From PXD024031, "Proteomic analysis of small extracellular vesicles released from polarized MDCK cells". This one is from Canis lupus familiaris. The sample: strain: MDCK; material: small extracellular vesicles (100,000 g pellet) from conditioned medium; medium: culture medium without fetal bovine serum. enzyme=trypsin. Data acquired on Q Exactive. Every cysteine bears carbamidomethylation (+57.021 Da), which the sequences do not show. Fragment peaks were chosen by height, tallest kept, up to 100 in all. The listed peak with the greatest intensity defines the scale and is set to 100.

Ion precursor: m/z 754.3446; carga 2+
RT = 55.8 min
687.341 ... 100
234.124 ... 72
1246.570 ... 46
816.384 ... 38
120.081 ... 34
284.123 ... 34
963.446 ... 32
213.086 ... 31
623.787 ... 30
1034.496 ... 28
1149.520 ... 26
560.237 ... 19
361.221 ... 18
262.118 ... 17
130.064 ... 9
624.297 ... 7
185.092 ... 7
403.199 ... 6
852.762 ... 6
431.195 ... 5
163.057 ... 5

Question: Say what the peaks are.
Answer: imm F (120.081); internal-PD-CO (185.092); internal-PD (213.086); a2 (234.124); b2 (262.118); internal-PDA (284.123); y3 (361.221); internal-FPDA (431.195); internal-PDAFE (560.237); y11++ (623.787); y6 (687.341); y7 (816.384); y8 (963.446); y9 (1034.496); y10 (1149.520); y11 (1246.570)

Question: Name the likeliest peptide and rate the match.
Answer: NFPDAFEPNDVSR
Chance of being right: 0.99

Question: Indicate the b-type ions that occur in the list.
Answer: b2.

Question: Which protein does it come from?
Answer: Carboxypeptidase M (A0A8C0QGC0), residues 248 to 260 (shared; other genes: 2).

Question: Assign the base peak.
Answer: The m/z 687.341 peak is y6, meaning the last 6 residues (PNDVSR), charge 1+.